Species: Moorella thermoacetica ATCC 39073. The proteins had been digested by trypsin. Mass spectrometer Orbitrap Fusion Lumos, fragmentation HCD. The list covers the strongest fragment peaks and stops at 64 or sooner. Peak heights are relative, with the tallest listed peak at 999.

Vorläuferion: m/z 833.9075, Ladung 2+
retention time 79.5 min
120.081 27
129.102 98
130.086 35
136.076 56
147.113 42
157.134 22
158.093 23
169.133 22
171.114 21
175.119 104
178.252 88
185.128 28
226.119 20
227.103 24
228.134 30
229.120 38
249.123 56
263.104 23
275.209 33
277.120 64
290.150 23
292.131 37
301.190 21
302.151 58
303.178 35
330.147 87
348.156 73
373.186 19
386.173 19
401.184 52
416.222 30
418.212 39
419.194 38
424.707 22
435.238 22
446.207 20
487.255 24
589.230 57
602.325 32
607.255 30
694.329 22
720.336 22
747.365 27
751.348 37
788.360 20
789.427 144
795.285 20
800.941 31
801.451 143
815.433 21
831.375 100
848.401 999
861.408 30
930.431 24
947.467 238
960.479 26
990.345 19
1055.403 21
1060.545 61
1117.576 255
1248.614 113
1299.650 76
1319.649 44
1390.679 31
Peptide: EFAAMGLVPGGAYNNR - 99%
Calculated monoisotopic mass: 1665.7933 Da
Bond coverage: 10 of 15
Precursor neutral mass: 1665.800 Da
Order not fixed by the main ion series: E1-F2, G11-N15
Identified fragments:
120.081	imm(F)
136.076	imm(Y)
158.093	y1-NH3
171.114	int(GL)
175.119	y1
249.123	a2
277.120	b2
290.150	int(FAA)
292.131	int(GAY)
302.151	int(MGL)
330.147	b3-H2O
348.156	b3
386.173	y3-NH3
401.184	b4-H2O
419.194	b4
424.707	y8^2
446.207	int(PGGAY)
607.255	b6
694.329	y6
720.336	b7
751.348	y7
831.375	y8-NH3
848.401	y8
930.431	y9-NH3
947.467	y9
1060.545	y10
1117.576	y11
1248.614	y12
1319.649	y13
1390.679	y14